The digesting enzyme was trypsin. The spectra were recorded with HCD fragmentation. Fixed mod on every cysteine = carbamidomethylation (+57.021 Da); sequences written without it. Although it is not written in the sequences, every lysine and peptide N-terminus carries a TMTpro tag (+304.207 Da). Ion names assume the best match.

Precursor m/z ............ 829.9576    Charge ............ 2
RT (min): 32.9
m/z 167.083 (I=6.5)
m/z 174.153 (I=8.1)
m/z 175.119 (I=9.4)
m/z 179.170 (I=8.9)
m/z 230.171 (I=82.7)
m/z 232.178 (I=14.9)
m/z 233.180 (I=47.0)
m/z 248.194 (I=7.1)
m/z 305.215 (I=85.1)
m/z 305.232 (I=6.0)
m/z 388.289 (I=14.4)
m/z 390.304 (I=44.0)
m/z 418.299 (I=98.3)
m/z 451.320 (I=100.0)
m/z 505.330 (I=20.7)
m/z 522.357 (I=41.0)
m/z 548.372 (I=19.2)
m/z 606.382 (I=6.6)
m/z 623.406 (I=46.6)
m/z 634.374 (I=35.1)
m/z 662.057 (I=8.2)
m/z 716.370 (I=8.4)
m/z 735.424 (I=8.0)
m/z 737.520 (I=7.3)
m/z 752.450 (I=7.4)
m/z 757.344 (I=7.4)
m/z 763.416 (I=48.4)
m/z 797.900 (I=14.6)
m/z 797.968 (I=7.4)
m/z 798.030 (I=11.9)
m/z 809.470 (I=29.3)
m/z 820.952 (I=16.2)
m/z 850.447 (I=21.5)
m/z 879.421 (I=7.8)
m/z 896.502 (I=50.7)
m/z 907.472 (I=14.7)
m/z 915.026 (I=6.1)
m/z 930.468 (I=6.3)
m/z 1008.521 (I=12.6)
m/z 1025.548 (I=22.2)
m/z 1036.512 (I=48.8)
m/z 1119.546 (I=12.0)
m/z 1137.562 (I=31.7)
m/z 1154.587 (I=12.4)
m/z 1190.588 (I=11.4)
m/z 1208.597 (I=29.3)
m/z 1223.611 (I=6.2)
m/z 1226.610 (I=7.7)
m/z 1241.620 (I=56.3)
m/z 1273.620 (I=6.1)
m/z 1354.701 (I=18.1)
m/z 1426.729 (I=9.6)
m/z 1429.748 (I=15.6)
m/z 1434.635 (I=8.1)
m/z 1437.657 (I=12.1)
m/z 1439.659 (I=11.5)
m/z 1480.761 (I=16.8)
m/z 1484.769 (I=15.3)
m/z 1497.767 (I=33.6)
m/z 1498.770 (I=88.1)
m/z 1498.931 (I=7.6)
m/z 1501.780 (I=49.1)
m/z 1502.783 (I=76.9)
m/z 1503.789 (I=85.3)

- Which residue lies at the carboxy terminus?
  Lysine, K.

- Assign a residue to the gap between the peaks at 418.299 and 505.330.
  The residue matching the gap of 87.031 is serine (S), residue mass 87.032.

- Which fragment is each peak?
  y1: 451.320
y2: 522.357
y3: 623.406
y4: 752.450
y5: 809.470
y6: 896.502
y7: 1025.548
y8: 1154.587
y9: 1241.620
b1: 418.299
b2: 505.330
b3: 634.374
b4: 763.416
b5: 850.447
b6: 907.472
b7: 1036.512
b8: 1137.562
b9: 1208.597
y4-NH3: 735.424
y7-NH3: 1008.521
y9-H2O: 1223.611
b8-H2O: 1119.546
b9-H2O: 1190.588
a1: 390.304
a3: 606.382
precursor-H2O(2+): 820.952
intact tag: 305.215

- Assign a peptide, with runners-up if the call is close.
  ISEESGETAK - secure

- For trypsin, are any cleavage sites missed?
  None were missed.

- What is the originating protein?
  Calcineurin-binding protein cabin-1 (CABIN1, Q9Y6J0, Homo sapiens), residues 382 to 391.

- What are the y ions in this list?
  y1, y2, y3, y4, y5, y6, y7, y8 and y9.